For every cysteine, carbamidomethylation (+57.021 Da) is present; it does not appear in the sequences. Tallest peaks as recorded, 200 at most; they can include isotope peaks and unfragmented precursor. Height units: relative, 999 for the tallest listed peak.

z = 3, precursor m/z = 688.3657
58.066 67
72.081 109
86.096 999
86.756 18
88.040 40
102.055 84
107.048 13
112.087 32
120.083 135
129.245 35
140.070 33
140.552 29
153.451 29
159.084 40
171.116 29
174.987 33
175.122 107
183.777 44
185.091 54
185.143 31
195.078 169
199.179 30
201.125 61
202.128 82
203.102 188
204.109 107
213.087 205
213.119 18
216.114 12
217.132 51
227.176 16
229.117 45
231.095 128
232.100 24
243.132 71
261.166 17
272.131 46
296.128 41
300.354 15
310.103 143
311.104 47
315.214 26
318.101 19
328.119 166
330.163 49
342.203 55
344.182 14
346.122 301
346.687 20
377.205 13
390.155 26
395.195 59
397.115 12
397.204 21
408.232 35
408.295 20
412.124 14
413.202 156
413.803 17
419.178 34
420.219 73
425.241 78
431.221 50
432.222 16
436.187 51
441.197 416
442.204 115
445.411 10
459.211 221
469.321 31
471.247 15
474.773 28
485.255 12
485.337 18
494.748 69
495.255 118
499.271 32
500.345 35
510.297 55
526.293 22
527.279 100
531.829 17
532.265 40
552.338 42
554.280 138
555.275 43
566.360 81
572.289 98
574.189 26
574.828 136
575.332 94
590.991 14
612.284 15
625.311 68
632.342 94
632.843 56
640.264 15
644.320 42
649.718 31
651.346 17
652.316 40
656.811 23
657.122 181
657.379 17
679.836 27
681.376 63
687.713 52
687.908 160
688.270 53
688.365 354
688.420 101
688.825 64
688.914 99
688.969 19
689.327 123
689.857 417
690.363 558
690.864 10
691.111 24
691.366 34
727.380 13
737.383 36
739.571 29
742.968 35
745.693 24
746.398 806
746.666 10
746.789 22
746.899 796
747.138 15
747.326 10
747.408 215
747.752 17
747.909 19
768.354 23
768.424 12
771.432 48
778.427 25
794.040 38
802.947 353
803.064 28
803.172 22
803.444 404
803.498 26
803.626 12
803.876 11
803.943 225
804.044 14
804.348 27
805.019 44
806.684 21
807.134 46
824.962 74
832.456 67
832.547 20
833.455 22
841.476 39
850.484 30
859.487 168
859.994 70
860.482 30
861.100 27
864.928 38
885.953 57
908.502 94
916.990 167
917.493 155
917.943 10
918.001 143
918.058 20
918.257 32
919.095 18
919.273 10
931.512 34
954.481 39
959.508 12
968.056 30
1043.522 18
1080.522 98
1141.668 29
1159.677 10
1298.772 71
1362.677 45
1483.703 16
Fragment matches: [(175.122, "y1 +R"), (425.241, "y7^2"), (474.773, "y8^2 +V"), (574.828, "y10^2 +SL"), (632.342, "y11^2 +D"), (746.398, "y13^2 +LD"), (802.947, "y14^2 +L"), (859.487, "y15^2 +L"), (916.990, "y16^2 +D"), (231.095, "b2 +ET"), (346.122, "b3 +D"), (459.211, "b4 +L"), (572.289, "b5 +L"), (485.255, "y4-NH3"), (243.132, "y4-NH3^2"), (832.456, "y7-NH3"), (931.512, "y8-NH3"), (737.383, "y13-H2O^2"), (850.484, "y15-H2O^2"), (908.502, "y16-NH3^2"), (213.087, "b2-H2O"), (328.119, "b3-H2O"), (441.197, "b4-H2O"), (554.280, "b5-H2O"), (102.055, "a1"), (203.102, "a2"), (688.365, "precursor^3"), (199.179, "int LL-CO"), (201.125, "int SL"), (227.176, "int LL"), (229.117, "int DL"), (330.163, "int TDL"), (342.203, "int DLL"), (432.222, "int LFGN"), (72.081, "Imm-V"), (86.096, "Imm-L/I"), (88.040, "Imm-D"), (112.087, "Imm-R-NH3"), (120.083, "Imm-F"), (232.100, "b2+i"), (442.204, "b4-H2O+i"), (575.332, "y10^2+i"), (632.843, "y11^2+i"), (746.899, "y13^2+i"), (803.444, "y14^2+i"), (833.455, "y7-NH3+i"), (859.994, "y15^2+i"), (917.493, "y16^2+i"), (918.001, "y16^2+2i")]
Peptide: ETDLLLDDSLVSLFGNRR, 99%
Elemental formula: C89H147N25O31; Intensity explained: 55%; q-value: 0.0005; Residues whose order the peaks leave open: E1-T2, L6-D7, S9-L10, S12-R17

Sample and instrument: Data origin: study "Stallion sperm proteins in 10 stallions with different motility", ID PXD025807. The specimen is from Equus caballus. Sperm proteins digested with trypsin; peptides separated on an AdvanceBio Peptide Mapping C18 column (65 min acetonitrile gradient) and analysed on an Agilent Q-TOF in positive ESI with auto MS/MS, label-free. Sample details: material: spermatozoa; method: reversed-phase UHPLC, positive ESI, Q-TOF, auto MS/MS, label-free. Digest: trypsin. Ion dissociation was performed by CID.